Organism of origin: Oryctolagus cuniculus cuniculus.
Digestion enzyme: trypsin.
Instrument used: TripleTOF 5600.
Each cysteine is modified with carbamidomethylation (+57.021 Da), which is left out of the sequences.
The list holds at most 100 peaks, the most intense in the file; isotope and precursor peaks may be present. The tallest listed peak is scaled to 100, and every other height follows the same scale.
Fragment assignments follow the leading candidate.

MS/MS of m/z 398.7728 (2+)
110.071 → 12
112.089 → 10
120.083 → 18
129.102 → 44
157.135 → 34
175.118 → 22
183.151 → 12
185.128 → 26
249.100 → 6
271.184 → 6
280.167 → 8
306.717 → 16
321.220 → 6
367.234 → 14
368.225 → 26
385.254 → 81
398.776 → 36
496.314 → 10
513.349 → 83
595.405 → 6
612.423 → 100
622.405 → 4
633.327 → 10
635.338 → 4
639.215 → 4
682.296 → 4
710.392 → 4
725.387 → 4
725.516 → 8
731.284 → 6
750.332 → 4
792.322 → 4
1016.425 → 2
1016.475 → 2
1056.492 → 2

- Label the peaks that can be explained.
  y1 +R = 175.118 | y3 +PI = 385.254 | y4 +K = 513.349 | y5 +V = 612.423 | b2 +AL = 185.128 | y3-NH3 = 368.225 | a2 = 157.135

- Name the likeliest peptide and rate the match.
  ALVKPIR (very strong, 99%)

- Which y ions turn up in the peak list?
  y1, y3, y4 and y5.

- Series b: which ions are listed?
  b2.